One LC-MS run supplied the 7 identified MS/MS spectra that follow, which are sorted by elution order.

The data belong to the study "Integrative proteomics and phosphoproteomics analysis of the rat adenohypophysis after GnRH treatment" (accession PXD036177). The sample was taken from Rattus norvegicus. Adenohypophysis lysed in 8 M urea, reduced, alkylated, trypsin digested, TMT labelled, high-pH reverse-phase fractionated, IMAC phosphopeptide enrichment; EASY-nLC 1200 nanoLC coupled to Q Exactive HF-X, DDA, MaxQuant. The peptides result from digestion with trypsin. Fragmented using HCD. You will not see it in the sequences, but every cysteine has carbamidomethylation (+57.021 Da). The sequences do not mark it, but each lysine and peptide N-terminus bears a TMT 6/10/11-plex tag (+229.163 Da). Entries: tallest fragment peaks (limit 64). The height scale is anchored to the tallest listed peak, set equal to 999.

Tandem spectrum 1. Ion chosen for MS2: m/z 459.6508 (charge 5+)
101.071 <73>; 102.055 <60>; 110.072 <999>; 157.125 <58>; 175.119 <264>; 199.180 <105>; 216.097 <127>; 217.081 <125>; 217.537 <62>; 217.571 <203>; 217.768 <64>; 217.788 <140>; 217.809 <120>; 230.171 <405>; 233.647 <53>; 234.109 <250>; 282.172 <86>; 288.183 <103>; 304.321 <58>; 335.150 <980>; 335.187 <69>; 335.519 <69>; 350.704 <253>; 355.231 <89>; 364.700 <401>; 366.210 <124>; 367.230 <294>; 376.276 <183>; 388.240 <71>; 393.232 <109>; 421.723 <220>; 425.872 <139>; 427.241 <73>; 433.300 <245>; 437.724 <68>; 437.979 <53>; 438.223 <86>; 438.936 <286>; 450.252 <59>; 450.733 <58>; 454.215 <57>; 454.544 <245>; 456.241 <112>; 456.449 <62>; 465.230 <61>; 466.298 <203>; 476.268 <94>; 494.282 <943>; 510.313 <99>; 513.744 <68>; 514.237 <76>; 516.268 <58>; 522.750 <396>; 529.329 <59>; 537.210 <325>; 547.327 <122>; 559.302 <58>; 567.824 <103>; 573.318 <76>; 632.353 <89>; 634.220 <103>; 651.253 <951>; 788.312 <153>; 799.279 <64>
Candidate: HVHQYHEDKDNGK 0.99
Precursor error: +0.2 ppm
Matched intensity: 27%
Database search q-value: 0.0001
Order not fixed by the main ion series: H3-Q4, Y5-H6, K9-N11
Peak assignments: immonium H (110.072) | whole tag (230.171) | b1 (367.230) | y2 (433.300) | b2 (466.298) | y1 (376.276) | b8^3 (425.872) | b4^2 (366.210) | precursor-17^5 (456.241) | y6^2 (567.824) | y5^2 (510.313) | y7^2 (632.353) | immonium Q (101.071) | immonium E (102.055) | y3-18 (529.329) | b6^2 (516.268)

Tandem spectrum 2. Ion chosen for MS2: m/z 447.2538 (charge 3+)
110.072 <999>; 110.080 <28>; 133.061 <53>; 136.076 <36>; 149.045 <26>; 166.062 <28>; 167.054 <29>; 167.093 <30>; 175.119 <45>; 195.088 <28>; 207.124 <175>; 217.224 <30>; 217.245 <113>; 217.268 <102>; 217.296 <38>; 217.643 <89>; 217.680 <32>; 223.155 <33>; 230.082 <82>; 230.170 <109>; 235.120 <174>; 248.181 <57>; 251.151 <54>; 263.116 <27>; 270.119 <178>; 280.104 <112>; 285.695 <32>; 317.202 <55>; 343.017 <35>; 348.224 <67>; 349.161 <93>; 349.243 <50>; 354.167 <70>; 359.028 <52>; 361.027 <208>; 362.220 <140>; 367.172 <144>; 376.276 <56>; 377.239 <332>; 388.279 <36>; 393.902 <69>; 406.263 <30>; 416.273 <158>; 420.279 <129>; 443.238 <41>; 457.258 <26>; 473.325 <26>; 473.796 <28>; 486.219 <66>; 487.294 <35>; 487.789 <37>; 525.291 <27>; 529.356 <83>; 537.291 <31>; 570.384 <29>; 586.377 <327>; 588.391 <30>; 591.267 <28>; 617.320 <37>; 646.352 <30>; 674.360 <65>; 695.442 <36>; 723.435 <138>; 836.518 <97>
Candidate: SVIGHLHPHGG 0.99
Precursor error: +2.7 ppm
Matched intensity: 57%
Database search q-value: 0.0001
Order not fixed by the main ion series: none
Peak assignments: immonium H (110.072) | b4 (586.377) | y3 (270.119) | internal HP-28 (207.124) | internal HP (235.120) | b2 (416.273) | y4 (367.172) | b5^2 (362.220) | b5 (723.435) | whole tag (230.170) | b6 (836.518) | y4-18 (349.161) | b3 (529.356) | b1 (317.202) | internal HL (251.151) | y2 (133.061) | y6 (617.320) | a5 (695.442) | a2 (388.279) | b7^2 (487.294) | internal HL-28 (223.155) | internal GH-28 (167.093) | internal GH (195.088)

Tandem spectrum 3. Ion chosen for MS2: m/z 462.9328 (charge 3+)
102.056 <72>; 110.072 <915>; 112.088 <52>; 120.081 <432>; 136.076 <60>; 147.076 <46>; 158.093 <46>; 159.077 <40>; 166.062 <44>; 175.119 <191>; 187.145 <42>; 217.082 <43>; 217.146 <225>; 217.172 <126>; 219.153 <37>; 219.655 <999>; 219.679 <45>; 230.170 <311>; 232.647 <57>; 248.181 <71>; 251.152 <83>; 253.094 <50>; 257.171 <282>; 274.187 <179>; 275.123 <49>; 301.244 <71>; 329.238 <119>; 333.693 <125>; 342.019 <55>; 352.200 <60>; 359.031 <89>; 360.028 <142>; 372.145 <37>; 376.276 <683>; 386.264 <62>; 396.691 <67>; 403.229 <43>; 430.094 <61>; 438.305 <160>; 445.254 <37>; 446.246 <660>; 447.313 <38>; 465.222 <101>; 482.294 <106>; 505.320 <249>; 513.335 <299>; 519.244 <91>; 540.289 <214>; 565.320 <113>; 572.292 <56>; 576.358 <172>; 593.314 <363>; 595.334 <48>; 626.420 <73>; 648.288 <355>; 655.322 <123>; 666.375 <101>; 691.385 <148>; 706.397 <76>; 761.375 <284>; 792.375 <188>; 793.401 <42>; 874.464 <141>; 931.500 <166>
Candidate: CEEILHK 0.98
Precursor error: +1.7 ppm
Matched intensity: 33%
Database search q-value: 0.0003
Order not fixed by the main ion series: C1-E2
Peak assignments: immonium H (110.072) | y1 (376.276) | b3 (648.288) | whole tag (230.170) | y2 (513.335) | b4 (761.375) | y2^2 (257.171) | b5 (874.464) | b2 (519.244) | y3 (626.420) | immonium E (102.056)

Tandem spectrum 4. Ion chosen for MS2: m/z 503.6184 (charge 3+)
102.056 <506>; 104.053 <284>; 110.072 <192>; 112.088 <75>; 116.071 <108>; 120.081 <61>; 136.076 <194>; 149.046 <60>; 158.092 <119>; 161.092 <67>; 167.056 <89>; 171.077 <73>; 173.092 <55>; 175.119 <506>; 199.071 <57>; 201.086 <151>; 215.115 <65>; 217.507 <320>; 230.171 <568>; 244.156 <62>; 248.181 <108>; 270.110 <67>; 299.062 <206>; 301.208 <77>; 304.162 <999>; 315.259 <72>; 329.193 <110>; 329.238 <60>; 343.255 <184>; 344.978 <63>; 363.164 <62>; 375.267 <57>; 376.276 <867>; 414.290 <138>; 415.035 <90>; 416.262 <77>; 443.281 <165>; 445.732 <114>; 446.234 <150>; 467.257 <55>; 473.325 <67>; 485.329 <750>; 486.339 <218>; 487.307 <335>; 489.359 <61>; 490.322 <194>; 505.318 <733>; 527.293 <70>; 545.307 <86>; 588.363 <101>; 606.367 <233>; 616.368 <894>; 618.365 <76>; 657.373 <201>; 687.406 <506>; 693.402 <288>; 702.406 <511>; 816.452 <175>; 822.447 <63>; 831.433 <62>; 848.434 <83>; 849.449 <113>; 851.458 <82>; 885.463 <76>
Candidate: ALAMAESTEK 0.99
Precursor error: +0.8 ppm
Matched intensity: 52%
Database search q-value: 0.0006
Order not fixed by the main ion series: none
Peak assignments: b4 (616.368) | y1 (376.276) | b3 (485.329) | y2 (505.318) | whole tag (230.171) | immonium E (102.056) | b5 (687.406) | y2-18 (487.307) | y4 (693.402) | immonium M (104.053) | y3 (606.367) | b6 (816.452) | internal AE (201.086) | b2 (414.290) | y3-18 (588.363) | b1 (301.208) | b7-18 (885.463) | y5 (822.447) | y2-18^2 (244.156) | internal AE-28 (173.092)

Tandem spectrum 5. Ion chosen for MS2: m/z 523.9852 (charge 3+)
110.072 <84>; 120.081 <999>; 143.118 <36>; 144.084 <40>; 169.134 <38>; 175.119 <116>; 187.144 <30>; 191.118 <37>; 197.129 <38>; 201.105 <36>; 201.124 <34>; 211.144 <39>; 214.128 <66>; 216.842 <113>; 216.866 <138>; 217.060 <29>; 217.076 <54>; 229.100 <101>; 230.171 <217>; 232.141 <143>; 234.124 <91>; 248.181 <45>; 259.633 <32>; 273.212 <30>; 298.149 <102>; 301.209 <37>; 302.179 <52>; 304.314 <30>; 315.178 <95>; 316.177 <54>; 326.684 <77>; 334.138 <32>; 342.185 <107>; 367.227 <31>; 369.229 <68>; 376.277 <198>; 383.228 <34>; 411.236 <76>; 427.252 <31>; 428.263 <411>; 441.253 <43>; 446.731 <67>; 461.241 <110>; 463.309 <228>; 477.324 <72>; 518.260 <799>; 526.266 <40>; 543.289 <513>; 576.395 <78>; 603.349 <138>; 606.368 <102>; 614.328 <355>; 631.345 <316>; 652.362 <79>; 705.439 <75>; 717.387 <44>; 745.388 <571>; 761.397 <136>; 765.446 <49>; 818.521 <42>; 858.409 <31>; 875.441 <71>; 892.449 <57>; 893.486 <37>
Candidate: HIDGLAGTLSK 0.90
Precursor error: +2.9 ppm
Matched intensity: 13%
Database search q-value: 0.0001
Order not fixed by the main ion series: I2-G4, A6-T8
Peak assignments: y2 (463.309) | whole tag (230.171) | y1 (376.277) | immonium H (110.072) | b4 (652.362) | y3 (576.395) | b4^2 (326.684) | b5 (765.446) | b5^2 (383.228) | b1 (367.227)

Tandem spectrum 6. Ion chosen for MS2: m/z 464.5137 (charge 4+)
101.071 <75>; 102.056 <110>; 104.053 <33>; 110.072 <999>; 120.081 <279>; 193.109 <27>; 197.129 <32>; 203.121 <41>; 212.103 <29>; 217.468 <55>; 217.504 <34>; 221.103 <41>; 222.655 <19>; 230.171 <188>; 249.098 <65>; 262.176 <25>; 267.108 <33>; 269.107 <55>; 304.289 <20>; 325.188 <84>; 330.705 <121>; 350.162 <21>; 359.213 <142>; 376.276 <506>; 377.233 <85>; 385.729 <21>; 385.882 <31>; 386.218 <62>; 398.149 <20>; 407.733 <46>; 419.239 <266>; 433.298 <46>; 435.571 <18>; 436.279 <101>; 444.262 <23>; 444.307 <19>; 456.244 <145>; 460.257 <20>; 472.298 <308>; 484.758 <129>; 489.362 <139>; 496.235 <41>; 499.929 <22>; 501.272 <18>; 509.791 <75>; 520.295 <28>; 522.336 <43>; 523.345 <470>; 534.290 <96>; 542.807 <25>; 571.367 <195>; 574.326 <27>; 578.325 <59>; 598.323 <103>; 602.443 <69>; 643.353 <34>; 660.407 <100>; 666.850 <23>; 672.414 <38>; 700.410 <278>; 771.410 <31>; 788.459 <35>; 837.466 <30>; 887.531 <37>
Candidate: EIVEHMVQHFK 0.99
Precursor error: +1.6 ppm
Matched intensity: 80%
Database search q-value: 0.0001
Order not fixed by the main ion series: none
Peak assignments: immonium H (110.072) | y1 (376.276) | y2 (523.345) | b2 (472.298) | immonium F (120.081) | b4 (700.410) | b5^2 (419.239) | b3 (571.367) | whole tag (230.171) | b1 (359.213) | b6^2 (484.758) | y3^2 (330.705) | immonium E (102.056) | b8^2 (598.323) | y3 (660.407) | b7^2 (534.290) | y6^2 (509.791) | immonium Q (101.071) | internal EH-18 (249.098) | y4-17^2 (386.218) | y7^2 (578.325) | internal HM (269.107) | internal HMVQ (496.235) | a4 (672.414) | y5 (887.531) | y4 (788.459) | immonium M (104.053) | internal EH (267.108) | y7^3 (385.882) | b5 (837.466) | y2^2 (262.176) | b9^2 (666.850) | internal EHM (398.149) | precursor-17^4 (460.257) | a2 (444.307) | y6-17^2 (501.272)

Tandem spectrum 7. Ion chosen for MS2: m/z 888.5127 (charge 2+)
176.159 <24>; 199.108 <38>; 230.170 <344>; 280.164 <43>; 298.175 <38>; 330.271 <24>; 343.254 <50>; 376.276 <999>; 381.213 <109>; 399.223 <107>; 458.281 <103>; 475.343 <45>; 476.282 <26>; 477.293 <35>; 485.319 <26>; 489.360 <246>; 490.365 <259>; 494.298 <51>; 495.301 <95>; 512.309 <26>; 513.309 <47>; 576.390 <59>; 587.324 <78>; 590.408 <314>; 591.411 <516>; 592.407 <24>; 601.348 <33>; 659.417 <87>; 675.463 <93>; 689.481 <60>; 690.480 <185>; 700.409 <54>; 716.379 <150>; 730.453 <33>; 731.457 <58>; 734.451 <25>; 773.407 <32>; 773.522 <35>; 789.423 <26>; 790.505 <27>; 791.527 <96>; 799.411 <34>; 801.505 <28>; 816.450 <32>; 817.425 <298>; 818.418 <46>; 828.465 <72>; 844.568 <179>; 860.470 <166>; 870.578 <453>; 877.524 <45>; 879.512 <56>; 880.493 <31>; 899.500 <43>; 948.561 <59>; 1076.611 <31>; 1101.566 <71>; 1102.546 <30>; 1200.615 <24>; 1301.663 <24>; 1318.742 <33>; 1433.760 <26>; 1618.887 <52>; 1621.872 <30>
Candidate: LDELQASDVTVK 0.99
Precursor error: +1.5 ppm
Matched intensity: 35%
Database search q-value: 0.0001
Order not fixed by the main ion series: S7-D8
Peak assignments: y1 (376.276) | whole tag (230.170) | b2 (458.281) | y4 (675.463) | b3 (587.324) | b5 (828.465) | b8 (1101.566) | y3 (576.390) | y7 (948.561) | precursor-18^2 (879.512) | b4 (700.409) | b1 (343.254) | y2 (475.343) | y6 (877.524) | b6 (899.500) | y10 (1318.742) | y8 (1076.611) | y11 (1433.760) | b10 (1301.663) | b9 (1200.615)